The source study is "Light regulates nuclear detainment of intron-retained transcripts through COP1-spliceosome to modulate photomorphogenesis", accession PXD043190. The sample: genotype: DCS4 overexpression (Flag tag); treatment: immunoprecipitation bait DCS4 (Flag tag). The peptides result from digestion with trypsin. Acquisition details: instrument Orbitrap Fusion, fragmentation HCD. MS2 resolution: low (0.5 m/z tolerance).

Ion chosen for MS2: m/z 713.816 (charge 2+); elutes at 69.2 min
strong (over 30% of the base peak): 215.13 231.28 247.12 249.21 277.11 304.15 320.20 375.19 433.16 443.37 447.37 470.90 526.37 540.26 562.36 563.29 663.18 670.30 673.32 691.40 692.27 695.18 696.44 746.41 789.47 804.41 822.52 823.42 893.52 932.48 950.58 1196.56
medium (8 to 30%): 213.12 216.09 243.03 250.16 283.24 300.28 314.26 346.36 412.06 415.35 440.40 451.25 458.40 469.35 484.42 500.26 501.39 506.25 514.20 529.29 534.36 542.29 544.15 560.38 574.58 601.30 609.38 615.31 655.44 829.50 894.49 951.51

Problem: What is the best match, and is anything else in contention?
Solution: M[Oxidation]TAIEEMAGMDVL 99%

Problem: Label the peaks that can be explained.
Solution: y2 = 231.28, y3 = 346.36, y5 = 534.36, b2 = 249.21, b3 = 320.20, b5 = 562.36, b6 = 691.40, b7 = 822.52, b8 = 893.52, b9 = 950.58, b11 = 1196.56, b4-18 = 415.35, b7-18 = 804.41, b9-18 = 932.48, b6 iso1 = 692.27, b7 iso1 = 823.42, b9 iso1 = 951.51

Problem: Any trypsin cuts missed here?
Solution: It has none.

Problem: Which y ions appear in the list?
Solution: y2, y3 and y5.

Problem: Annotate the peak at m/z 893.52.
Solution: You are looking at b8 at m/z 893.52, which corresponds to the first 8 residues (MTAIEEMA), charge 1+.

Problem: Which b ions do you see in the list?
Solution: b2, b3, b5, b6, b7, b8, b9 and b11.